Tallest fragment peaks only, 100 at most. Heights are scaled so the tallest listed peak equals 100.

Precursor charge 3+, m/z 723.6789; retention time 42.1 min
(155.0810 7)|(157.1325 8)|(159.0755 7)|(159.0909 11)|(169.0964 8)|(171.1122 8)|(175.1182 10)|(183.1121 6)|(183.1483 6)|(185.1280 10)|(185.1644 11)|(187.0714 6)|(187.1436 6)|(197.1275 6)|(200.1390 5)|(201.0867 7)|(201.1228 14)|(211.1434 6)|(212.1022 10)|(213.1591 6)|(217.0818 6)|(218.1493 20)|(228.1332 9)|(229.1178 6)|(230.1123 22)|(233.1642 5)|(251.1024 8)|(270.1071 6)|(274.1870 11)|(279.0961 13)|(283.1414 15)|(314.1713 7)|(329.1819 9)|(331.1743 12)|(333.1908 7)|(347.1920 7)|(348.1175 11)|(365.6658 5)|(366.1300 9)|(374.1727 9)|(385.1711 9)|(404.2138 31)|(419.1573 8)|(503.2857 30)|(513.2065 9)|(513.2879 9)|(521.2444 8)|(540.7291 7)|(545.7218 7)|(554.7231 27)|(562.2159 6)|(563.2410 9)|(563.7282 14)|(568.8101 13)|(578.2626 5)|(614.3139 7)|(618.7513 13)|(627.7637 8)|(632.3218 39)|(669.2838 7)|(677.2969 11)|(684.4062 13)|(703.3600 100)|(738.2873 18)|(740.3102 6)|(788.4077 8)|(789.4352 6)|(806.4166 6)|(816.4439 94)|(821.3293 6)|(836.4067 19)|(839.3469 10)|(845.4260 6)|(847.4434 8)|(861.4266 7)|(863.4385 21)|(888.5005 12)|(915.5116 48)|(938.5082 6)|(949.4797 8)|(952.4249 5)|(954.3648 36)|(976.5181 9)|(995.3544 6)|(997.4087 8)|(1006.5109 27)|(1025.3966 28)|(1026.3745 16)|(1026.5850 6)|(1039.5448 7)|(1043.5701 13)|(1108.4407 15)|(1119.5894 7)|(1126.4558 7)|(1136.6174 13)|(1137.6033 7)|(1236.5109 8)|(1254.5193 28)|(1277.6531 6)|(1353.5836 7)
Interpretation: LPM[+31.9898]FGC[+57.0215]TDATQVLAEVGEAK
Estimated confidence: 80%
Not ruled out: PLM[+31.9898]FGC[+57.0215]TDATQVLAEVGEAK (10%)
The peaks leave doubt about the order of one residue pair.
Neutral mass: 2168.015 Da
Peak labels (best match):
218.15: y2
347.19: y3
404.21: y4
503.29: y5
632.32: y6
703.36: y7
816.44: y8
915.51: y9
1043.57: y10
211.14: b2
374.17: b3
521.24: b4
578.26: b5
738.29: b6
839.35: b7
954.36: b8
1025.40: b9
1126.46: b10
1254.52: b11
1353.58: b12
200.14: y2-H2O
201.12: y2-NH3
329.18: y3-H2O
614.31: y6-H2O
513.29: y10-H2O^2
821.33: b7-H2O
1108.44: b10-H2O
1236.51: b11-H2O
183.15: a2
997.41: a9
157.13: int(LA-CO)
159.08: int(DA-CO)
185.13: int(LA)
185.16: int(VL-CO)
187.07: int(DA)
201.09: int(AE)
212.10: int(TQ-H2O)
213.16: int(VL)
217.08: int(TD)
228.13: int(QV)
229.12: int(EV)
230.11: int(TQ)
314.17: int(LAE)

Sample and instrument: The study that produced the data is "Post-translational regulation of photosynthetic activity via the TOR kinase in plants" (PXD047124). Sample from Nicotiana benthamiana. Sample details: material: leaf; treatment: biotin labelling; time: 2 h; extract: streptavidin enrichment of biotinylated proteins. Digestion: trypsin. Instrument and fragmentation method: Q Exactive, HCD.